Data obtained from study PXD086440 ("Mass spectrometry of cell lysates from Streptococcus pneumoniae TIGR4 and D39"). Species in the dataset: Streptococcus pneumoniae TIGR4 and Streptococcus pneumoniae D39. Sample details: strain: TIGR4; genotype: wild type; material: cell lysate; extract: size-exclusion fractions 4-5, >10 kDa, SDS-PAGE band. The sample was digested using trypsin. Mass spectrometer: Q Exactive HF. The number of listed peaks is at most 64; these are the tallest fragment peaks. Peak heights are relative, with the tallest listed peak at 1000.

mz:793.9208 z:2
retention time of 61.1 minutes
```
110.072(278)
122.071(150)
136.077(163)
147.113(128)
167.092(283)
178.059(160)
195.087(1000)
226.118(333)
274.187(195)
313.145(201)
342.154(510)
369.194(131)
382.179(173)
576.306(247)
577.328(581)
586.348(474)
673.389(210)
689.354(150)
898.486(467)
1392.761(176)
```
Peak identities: [(147.113, "y1"), (586.348, "y5"), (673.389, "y6"), (898.486, "y8"), (1392.761, "y12"), (195.087, "b2"), (342.154, "b3"), (689.354, "b6"), (167.092, "a2"), (226.118, "int. PQ"), (110.072, "imm H"), (136.077, "imm Y")]
Top candidate: GHFYALPQSPQITK
Posterior probability: 90%
Runners-up: none found
Formula: C74H111N19O20
Calculated mass: 1585.8253 Da
Precursor error: +1.1 ppm
Matched intensity: 69%
Cleavages seen: 6 of 13
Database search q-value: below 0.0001
Protein's organism: Streptococcus pneumoniae
Order taken from the database: G1-H2, Y4-L6, P7-Q8, P10-T13